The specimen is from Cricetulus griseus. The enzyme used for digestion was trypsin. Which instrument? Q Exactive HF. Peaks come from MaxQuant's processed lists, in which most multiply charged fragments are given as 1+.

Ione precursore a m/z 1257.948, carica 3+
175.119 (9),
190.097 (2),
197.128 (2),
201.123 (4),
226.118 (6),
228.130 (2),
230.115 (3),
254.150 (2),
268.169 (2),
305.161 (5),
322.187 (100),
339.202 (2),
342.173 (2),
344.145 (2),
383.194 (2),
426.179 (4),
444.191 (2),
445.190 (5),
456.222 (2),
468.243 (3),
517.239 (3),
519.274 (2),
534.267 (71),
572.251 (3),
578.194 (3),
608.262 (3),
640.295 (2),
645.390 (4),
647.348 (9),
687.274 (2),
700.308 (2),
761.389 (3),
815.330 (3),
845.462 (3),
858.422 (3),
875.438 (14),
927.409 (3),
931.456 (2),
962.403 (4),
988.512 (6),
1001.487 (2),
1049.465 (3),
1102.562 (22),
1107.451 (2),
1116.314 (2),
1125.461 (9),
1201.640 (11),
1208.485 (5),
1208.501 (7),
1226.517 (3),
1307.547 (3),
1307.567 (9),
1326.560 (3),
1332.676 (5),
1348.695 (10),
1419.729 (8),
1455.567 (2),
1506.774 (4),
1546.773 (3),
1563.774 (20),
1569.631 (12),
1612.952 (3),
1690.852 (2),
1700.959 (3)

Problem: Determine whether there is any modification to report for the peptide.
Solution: None.

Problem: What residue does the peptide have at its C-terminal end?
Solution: That is arginine (R).

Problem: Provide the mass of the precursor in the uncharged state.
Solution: 3770.822 Da, i.e. (m/z − 1.00728) × 3.

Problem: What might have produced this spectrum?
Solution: AGPSMQQDFYTVEDLATQLLGSAFVNLNNIPDFR
Match probability: 99%

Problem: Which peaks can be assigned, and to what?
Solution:
  322.187 y2
  534.267 y4
  1102.562 y9
  1563.774 y14
  875.438 y7
  1569.631 b14
  1201.640 y10
  1348.695 y11
  175.119 y1
  1125.461 b10
  647.348 y5
  1307.567 b12-H2O
  1419.729 y12
  1208.501 b11-H2O
  988.512 y8
  226.118 b3
  445.190 int TVED
  305.161 y2-NH3
  426.179 b5-H2O
  1506.774 y13
  201.123 int TV
  962.403 b9
  572.251 b6
  815.330 b8
  517.239 y4-NH3
  761.389 y6
  1226.517 b11
  230.115 int TQ
  1546.773 y14-NH3
  858.422 y7-NH3
  1107.451 b10-H2O
  444.191 b5
  687.274 int PSMQQD
  700.308 b7
  344.145 int VED
  456.222 int NLNN

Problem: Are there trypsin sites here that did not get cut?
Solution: Missed sites: 0.